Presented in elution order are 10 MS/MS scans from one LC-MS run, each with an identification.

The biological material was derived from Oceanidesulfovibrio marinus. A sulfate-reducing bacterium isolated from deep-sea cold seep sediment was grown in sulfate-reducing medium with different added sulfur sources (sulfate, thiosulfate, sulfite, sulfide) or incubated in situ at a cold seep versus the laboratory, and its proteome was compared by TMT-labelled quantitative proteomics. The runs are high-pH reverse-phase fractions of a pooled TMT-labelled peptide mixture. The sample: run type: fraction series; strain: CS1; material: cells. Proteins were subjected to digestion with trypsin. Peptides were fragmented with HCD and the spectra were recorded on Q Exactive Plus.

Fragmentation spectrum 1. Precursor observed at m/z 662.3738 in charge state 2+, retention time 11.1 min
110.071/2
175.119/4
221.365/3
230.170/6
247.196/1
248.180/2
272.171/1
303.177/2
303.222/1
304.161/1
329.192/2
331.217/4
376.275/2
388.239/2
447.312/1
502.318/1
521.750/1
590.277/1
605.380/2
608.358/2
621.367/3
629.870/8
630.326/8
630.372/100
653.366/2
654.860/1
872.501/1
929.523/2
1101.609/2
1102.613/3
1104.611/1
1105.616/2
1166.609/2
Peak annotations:
- tag ion, 230.17
- a1, 303.22
- b1, 331.22
- y1, 376.28
- b2, 388.24
- y2, 447.31
- y4, 605.38
- precursor-CH4SO++, 630.37
- precursor-H2O++, 653.37
- y7-CH4SO, 872.50
- y8-CH4SO, 929.52
Match: [+229.1629]-TGPSM[+15.9949]GTAK[+229.1629] (90%)
Organism: Oceanidesulfovibrio marinus; Order not fixed by the main ion series: P3-M5, G6-T7

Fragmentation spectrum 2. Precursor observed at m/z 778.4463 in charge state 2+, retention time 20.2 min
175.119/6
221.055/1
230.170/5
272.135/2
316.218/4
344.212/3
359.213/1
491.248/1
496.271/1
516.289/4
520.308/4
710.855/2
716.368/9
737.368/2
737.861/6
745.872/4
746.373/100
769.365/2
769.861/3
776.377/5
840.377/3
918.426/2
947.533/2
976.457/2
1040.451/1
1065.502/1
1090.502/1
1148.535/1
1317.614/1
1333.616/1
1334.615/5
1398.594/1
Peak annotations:
- tag ion, 230.17
- b1, 359.21
- b2, 496.27
- y8, 947.53
Match: [+229.1629]-EHIGGGTELGK[+229.1629] (90%)
Organism: Oceanidesulfovibrio marinus; Order not fixed by the main ion series: G4-K11

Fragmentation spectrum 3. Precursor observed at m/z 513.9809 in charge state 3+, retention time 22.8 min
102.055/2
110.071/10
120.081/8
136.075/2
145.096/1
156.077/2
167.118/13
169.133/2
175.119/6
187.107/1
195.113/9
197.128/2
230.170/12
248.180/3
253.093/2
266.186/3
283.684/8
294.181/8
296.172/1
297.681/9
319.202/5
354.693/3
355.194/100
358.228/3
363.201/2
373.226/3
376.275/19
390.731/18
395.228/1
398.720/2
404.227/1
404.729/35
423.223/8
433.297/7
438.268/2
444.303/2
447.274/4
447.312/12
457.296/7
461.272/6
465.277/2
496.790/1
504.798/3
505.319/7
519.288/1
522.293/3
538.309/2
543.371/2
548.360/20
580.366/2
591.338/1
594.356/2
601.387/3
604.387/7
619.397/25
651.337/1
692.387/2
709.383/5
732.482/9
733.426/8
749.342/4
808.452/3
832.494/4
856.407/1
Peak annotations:
- imm(H), 110.07
- tag ion, 230.17
- internal HD, 253.09
- b3++, 297.68
- b4++, 355.19
- b1, 358.23
- y1, 376.28
- b5++, 404.73
- y2, 447.31
- b2, 457.30
- b6++, 461.27
- y7-NH3++, 465.28
- b7++, 496.79
- b8-H2O++, 538.31
- y3, 548.36
- b3, 594.36
- y4-H2O, 601.39
- y4, 619.40
- b4, 709.38
- y5, 732.48
- b5, 808.45
Match: [+229.1629]-QVHDVIATAK[+229.1629] (99%)
Organism: Oceanidesulfovibrio marinus; Order not fixed by the main ion series: none

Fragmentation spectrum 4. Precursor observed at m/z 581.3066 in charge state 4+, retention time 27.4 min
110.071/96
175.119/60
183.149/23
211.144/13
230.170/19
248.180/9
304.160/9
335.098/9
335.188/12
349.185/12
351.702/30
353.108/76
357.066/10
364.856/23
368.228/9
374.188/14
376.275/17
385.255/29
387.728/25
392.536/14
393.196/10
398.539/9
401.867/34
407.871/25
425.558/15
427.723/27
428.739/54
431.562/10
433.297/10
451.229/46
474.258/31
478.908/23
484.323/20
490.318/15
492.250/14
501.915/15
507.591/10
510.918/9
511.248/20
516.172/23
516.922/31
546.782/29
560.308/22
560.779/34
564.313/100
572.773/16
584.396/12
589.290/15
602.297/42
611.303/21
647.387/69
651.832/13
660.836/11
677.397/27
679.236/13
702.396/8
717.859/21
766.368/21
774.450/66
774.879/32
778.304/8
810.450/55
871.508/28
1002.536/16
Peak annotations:
- imm(H), 110.07
- y1, 175.12
- internal PL-CO, 183.15
- internal PL, 211.14
- tag ion, 230.17
- y2, 304.16
- b4++, 349.19
- b8+++, 374.19
- y6++, 387.73
- b9+++, 407.87
- y3, 451.23
- b11+++, 478.91
- b7++, 492.25
- b12+++, 516.92
- b3, 560.31
- b8++, 560.78
- y4, 564.31
- b9-H2O++, 602.30
- b9++, 611.30
- b10-H2O++, 651.83
- b10++, 660.84
- y5, 677.40
- b11++, 717.86
- b12-NH3++, 766.37
- y6, 774.45
- b12++, 774.88
- y8, 1002.54
Match: [+229.1629]-C[+57.0215]GLHTQGHTVNNPLLFER (99%)
Order not fixed by the main ion series: C1-L3, T5-G7

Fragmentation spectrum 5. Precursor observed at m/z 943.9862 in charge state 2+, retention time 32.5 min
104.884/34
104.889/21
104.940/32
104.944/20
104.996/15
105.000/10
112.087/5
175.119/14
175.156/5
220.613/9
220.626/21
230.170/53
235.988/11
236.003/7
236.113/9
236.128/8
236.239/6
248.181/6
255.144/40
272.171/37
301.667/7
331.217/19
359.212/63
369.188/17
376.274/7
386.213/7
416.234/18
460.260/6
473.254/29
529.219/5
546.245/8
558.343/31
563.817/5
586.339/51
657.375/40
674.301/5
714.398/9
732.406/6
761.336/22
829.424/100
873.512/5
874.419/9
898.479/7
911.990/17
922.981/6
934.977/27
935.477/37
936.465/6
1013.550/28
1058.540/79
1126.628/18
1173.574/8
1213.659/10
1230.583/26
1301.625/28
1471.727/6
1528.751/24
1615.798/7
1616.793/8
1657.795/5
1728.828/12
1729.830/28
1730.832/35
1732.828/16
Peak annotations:
- imm(R-NH3), 112.09
- y1, 175.12
- tag ion, 230.17
- y2-NH3, 255.14
- y2, 272.17
- a1, 331.22
- b1, 359.21
- y3-NH3, 369.19
- y3, 386.21
- b2, 416.23
- b3, 473.25
- y4-NH3, 529.22
- y4, 546.25
- a4, 558.34
- b4, 586.34
- b5, 657.38
- y5, 674.30
- b6, 714.40
- y6, 761.34
- b7, 829.42
- y7, 874.42
- precursor-H2O++, 934.98
- precursor-NH3++, 935.48
- b9, 1013.55
- y9, 1058.54
- b10, 1126.63
- y10, 1173.57
- b11, 1213.66
- y11, 1230.58
- y12, 1301.63
- y14, 1471.73
- y15, 1528.75
- b14, 1615.80
- b14 iso1, 1616.79
Match: [+229.1629]-EGGIAGDLALSQC[+57.0215]NPR (99%)
Order not fixed by the main ion series: L8-A9

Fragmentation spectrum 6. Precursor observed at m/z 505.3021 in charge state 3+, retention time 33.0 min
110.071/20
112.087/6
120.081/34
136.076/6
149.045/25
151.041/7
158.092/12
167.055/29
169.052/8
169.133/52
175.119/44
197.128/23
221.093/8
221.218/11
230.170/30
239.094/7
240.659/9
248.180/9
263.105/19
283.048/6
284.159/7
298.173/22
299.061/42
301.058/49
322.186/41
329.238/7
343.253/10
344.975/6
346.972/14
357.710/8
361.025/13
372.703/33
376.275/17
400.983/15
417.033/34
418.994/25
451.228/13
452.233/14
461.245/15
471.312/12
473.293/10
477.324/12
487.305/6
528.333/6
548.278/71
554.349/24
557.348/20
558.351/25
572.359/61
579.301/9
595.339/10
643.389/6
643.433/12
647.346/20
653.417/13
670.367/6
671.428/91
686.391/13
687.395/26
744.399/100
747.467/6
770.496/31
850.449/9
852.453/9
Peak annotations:
- imm(R-NH3), 112.09
- y1-NH3, 158.09
- y1, 175.12
- tag ion, 230.17
- internal PVS, 284.16
- b1, 343.25
- y8++, 372.70
- y5, 461.25
- b3, 471.31
- y6, 548.28
- b4-H2O, 554.35
- b4, 572.36
- a5, 643.43
- y7, 647.35
- b5-H2O, 653.42
- b5, 671.43
- y8, 744.40
- b6, 770.50
Match: [+229.1629]-LGATVVPVSGGATR (99%)
Order not fixed by the main ion series: G2-A3, G10-T13

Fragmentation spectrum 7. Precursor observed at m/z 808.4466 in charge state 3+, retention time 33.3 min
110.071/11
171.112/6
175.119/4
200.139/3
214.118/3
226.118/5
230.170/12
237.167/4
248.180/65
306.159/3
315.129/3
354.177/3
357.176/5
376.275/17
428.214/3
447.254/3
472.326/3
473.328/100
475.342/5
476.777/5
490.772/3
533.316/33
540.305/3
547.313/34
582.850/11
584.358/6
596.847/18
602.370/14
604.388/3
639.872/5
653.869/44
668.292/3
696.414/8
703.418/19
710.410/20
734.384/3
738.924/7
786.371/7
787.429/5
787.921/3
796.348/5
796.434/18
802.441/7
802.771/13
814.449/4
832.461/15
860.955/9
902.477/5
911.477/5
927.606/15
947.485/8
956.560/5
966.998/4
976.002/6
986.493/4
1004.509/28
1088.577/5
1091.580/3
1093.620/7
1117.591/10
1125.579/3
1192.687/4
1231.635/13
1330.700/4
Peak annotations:
- imm(H), 110.07
- internal AV, 171.11
- internal VN, 214.12
- tag ion, 230.17
- y2++, 237.17
- internal GADA, 315.13
- internal ADAV, 357.18
- y1, 376.28
- y2, 473.33
- b9++, 547.31
- y3-H2O, 584.36
- b10++, 596.85
- y3, 602.37
- b11++, 653.87
- y4, 703.42
- b12++, 710.41
- y11++, 734.38
- b13++, 738.92
- b14-H2O++, 787.43
- b14-NH3++, 787.92
- b14++, 796.43
- precursor-H2O+++, 802.44
- precursor-NH3+++, 802.77
- y5-H2O, 814.45
- y5, 832.46
- b15++, 860.96
- b16-H2O++, 902.48
- b16++, 911.48
- y6, 947.49
- b8, 956.56
- b17-H2O++, 967.00
- b17++, 976.00
- y7-H2O, 986.49
- y7, 1004.51
- b9, 1093.62
- y8, 1117.59
- b10, 1192.69
- y9, 1231.64
- y10, 1330.70
Match: [+229.1629]-LGADAVSLHVNLGDETEPK[+229.1629] (99%)
Organism: Oceanidesulfovibrio marinus; Order not fixed by the main ion series: L1-L8

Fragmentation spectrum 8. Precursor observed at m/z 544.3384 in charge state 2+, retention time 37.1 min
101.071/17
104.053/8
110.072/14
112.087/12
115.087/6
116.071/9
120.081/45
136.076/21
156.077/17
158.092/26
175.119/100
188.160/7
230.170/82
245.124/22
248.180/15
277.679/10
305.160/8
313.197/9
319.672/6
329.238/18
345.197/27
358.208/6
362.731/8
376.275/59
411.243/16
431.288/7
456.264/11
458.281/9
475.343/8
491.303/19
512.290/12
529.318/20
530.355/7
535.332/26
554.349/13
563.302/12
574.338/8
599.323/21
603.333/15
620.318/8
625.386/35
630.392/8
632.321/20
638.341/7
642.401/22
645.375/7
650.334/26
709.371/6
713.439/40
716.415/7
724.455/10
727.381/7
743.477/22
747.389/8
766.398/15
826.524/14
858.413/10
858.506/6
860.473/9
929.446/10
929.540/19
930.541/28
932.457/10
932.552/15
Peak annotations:
- imm(R-NH3), 112.09
- y1-NH3, 158.09
- y1, 175.12
- tag ion, 230.17
- y2-NH3, 245.12
- b1, 345.20
- y3-NH3, 358.21
- b2, 458.28
- b3, 529.32
- precursor-H2O++, 535.33
- y6, 630.39
- b4, 642.40
- b5, 713.44
- y7, 743.48
- b6, 826.52
Match: [+229.1629]-DLALALSR (99%)
Order not fixed by the main ion series: none
Probably mixed in: [+229.1629]-VPQAVQAAM[+15.9949]DK[+229.1629], charge 3, m/z 544.64; its peaks: y1 376.28, y2 491.30, b3 554.35, b4 625.39, y3 638.34, y4 709.37, b5 724.46

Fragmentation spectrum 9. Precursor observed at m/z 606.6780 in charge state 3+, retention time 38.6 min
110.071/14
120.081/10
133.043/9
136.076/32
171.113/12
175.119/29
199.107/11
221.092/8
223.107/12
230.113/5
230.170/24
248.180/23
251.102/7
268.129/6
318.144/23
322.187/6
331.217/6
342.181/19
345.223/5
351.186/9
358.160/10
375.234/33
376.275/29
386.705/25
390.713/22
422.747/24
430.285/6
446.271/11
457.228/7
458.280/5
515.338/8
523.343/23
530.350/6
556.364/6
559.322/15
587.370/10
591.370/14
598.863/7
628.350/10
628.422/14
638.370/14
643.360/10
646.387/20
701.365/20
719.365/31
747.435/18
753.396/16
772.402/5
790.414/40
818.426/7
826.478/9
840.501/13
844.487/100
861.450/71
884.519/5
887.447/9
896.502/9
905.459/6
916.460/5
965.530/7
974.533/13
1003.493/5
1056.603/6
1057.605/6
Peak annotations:
- internal GI, 171.11
- y1, 175.12
- internal PT, 199.11
- internal SAA, 230.11
- tag ion, 230.17
- y3, 345.22
- y8++, 422.75
- a2, 430.29
- y4, 446.27
- b2, 458.28
- y13-H2O++, 628.35
- y6, 646.39
- b5-H2O, 701.37
- y7, 747.44
- b6-H2O, 772.40
- b6, 790.41
- y8-H2O, 826.48
- y8, 844.49
- b7, 861.45
- b8, 974.53
Match: [+229.1629]-VESSSAALPTSITGIR (99%)
Organism: Oceanidesulfovibrio marinus; Order not fixed by the main ion series: V1-E2, S3-A6, S11-I12, G14-I15
Probably mixed in: [+229.1629]-SLEC[+57.0215]VSYDDFK[+229.1629], charge 3, m/z 607.64; its peaks: y1 376.28, y2 523.34, y3 638.37, y4 753.40, b5 818.43, b6 905.46, y5 916.46, y6 1003.49

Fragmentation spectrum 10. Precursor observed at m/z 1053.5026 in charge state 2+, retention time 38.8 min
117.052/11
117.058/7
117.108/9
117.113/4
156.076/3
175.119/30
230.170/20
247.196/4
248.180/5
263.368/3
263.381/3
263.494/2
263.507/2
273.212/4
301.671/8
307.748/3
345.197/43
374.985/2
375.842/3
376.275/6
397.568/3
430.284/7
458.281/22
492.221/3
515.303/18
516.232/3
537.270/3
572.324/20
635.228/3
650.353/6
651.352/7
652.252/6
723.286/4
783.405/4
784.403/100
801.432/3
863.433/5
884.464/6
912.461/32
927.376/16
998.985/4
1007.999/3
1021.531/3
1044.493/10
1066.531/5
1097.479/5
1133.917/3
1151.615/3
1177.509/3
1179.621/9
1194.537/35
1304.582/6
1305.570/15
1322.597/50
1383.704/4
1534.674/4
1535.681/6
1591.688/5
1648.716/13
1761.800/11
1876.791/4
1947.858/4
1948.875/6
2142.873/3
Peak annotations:
- y1, 175.12
- tag ion, 230.17
- b1, 345.20
- a2, 430.28
- b2, 458.28
- y4, 492.22
- b3, 515.30
- b4, 572.32
- y5-NH3, 635.23
- y5, 652.25
- y6, 723.29
- b6, 784.40
- a7, 884.46
- b7, 912.46
- y8, 927.38
- precursor-H2O++, 1044.49
- b9, 1066.53
- y10, 1097.48
- a10, 1151.62
- y11-NH3, 1177.51
- b10, 1179.62
- y11, 1194.54
- y12-H2O, 1304.58
- y12-NH3, 1305.57
- y12, 1322.60
- b12, 1383.70
- y14, 1534.67
- y14 iso1, 1535.68
- y15, 1591.69
- y16, 1648.72
- y17, 1761.80
Match: [+229.1629]-DLGGPDQPGIGFAC[+57.0215]GMER (99%)
Organism: Oceanidesulfovibrio marinus; Order not fixed by the main ion series: P5-D6, G11-F12, G15-E17